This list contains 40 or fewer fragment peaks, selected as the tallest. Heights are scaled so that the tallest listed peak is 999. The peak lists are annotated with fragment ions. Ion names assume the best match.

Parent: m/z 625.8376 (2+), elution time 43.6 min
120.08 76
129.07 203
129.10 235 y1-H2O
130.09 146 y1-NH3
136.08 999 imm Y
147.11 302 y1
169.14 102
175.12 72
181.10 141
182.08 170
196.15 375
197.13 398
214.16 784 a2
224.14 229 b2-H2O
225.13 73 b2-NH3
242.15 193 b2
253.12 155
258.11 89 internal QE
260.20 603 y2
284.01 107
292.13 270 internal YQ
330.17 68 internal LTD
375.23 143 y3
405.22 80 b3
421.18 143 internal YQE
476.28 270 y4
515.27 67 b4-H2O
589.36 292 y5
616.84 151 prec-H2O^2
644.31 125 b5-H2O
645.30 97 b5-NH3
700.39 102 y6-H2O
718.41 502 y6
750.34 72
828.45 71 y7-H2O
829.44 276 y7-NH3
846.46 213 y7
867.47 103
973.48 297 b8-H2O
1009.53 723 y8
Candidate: QIYQELTDLK
Reliability: confident
Precursor error: +4.2 ppm
Intensity explained: 79%
Bonds covered: 8 of 9
From protein: C-type lectin domain family 4 member M (CLEC4M, Q9H2X3)
Location: 249-258
Species: Homo sapiens
Neutral mass: 1249.661 Da
Order taken from the database: Q1-I2

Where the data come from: Taxon: Homo sapiens. Which fragmentation method? HCD.